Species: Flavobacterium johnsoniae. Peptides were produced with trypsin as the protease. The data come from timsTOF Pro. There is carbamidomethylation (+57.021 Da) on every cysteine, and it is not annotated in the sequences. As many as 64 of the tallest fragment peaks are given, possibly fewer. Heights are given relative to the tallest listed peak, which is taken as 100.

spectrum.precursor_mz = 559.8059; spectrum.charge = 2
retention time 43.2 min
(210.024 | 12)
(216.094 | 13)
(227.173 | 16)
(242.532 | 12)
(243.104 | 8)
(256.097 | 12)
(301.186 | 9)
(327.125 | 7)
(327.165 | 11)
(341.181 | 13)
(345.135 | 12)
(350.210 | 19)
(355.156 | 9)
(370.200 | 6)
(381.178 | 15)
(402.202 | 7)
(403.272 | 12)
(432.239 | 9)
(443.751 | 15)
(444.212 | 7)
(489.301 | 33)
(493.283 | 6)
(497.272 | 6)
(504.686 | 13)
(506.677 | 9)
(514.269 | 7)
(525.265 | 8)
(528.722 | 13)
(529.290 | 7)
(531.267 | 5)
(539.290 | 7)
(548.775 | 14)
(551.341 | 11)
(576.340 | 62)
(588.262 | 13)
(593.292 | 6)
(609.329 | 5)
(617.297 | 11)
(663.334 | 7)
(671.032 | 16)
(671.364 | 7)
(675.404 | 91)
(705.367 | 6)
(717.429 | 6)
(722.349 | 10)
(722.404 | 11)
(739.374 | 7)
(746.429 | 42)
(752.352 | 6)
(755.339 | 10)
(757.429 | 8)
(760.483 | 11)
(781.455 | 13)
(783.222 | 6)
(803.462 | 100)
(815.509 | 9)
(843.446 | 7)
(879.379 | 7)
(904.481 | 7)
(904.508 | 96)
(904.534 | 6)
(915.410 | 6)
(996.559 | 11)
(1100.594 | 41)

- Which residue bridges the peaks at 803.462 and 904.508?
  A residue mass of 101.048, that of threonine (T), matches the observed gap of 101.046.

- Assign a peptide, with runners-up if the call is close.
  DVTGAVSSIAAK
Estimated probability: 99%

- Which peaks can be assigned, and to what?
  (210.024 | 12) unknown
(216.094 | 13) unknown
(227.173 | 16) unknown
(242.532 | 12) unknown
(243.104 | 8) unknown
(256.097 | 12) unknown
(301.186 | 9) unknown
(327.125 | 7) unknown
(327.165 | 11) unknown
(341.181 | 13) unknown
(345.135 | 12) unknown
(350.210 | 19) unknown
(355.156 | 9) b4-H2O
(370.200 | 6) unknown
(381.178 | 15) unknown
(402.202 | 7) unknown
(403.272 | 12) unknown
(432.239 | 9) unknown
(443.751 | 15) y10-H2O(2+)
(444.212 | 7) b5
(489.301 | 33) y5
(493.283 | 6) y11-H2O(2+)
(497.272 | 6) unknown
(504.686 | 13) unknown
(506.677 | 9) unknown
(514.269 | 7) unknown
(525.265 | 8) b6-H2O
(528.722 | 13) unknown
(529.290 | 7) unknown
(531.267 | 5) unknown
(539.290 | 7) unknown
(548.775 | 14) unknown
(551.341 | 11) unknown
(576.340 | 62) y6
(588.262 | 13) unknown
(593.292 | 6) unknown
(609.329 | 5) unknown
(617.297 | 11) unknown
(663.334 | 7) unknown
(671.032 | 16) unknown
(671.364 | 7) unknown
(675.404 | 91) y7
(705.367 | 6) unknown
(717.429 | 6) unknown
(722.349 | 10) unknown
(722.404 | 11) unknown
(739.374 | 7) unknown
(746.429 | 42) y8
(752.352 | 6) unknown
(755.339 | 10) unknown
(757.429 | 8) unknown
(760.483 | 11) unknown
(781.455 | 13) unknown
(783.222 | 6) unknown
(803.462 | 100) y9
(815.509 | 9) unknown
(843.446 | 7) unknown
(879.379 | 7) unknown
(904.481 | 7) unknown
(904.508 | 96) y10
(904.534 | 6) unknown
(915.410 | 6) unknown
(996.559 | 11) unknown
(1100.594 | 41) unknown

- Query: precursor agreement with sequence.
  The m/z calculates to 559.8062, so the error is -0.6 ppm.

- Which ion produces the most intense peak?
  You are looking at y9 at m/z 803.462, which corresponds to the last 9 residues (GAVSSIAAK), charge 1+.

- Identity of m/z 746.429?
  The peak at m/z 746.429 is assigned to y8, which represents the last 8 residues (AVSSIAAK), charge 1+.

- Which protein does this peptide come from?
  Iron complex outermembrane recepter protein (SAMN05444388_101738, A0A1M5H7Y5), residues 223 to 234 (not unique: other genes encoding it, 1).